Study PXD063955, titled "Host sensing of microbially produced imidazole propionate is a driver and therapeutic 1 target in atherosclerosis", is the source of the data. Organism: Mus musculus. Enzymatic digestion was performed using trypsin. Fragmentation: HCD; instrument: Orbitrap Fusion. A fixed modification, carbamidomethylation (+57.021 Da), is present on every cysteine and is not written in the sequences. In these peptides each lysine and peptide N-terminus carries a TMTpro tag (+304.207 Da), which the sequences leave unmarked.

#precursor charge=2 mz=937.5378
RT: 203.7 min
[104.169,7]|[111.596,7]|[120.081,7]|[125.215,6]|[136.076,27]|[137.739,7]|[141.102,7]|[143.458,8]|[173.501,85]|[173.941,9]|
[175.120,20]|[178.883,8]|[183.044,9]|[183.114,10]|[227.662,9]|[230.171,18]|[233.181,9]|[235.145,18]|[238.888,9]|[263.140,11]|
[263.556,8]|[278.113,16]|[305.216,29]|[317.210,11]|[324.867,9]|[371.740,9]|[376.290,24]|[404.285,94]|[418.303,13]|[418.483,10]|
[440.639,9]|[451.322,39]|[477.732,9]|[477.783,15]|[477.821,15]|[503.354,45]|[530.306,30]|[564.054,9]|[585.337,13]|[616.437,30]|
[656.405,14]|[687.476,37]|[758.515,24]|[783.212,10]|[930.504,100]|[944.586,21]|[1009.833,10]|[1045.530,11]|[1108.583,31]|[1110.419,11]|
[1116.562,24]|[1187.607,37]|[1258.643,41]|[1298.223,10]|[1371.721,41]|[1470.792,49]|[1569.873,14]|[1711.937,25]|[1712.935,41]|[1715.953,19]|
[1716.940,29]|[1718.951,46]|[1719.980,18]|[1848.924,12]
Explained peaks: {"175.120": "y(1) +R", "530.306": "y(5)", "930.504": "y(9)", "1045.530": "y(10) +D", "1116.562": "y(11) +A", "1187.607": "y(12) +A", "1258.643": "y(13) +A", "1371.721": "y(14) +L", "1470.792": "y(15) +V", "404.285": "b(1) +V", "503.354": "b(2) +V", "616.437": "b(3) +L", "687.476": "b(4) +A", "758.515": "b(5) +A", "944.586": "b(7) +AD", "376.290": "a(1)", "305.216": "cleaved tag"}
Possible identities:
1. VVLAAADLGTEAGVQR	0.99
Chemical formula: C75[13C]7H141N21[15N]2O26; Calculated mass: 1873.0594 Da; Error: +0.9 ppm; Intensity explained: 47%; Backbone bonds with an ion: 9 of 15; Protein: Sepiapterin reductase (Spr, Q64105); Location: 64-79; Taxon: Mus musculus; Stretches of unproven order: L8-E11, A12-Q15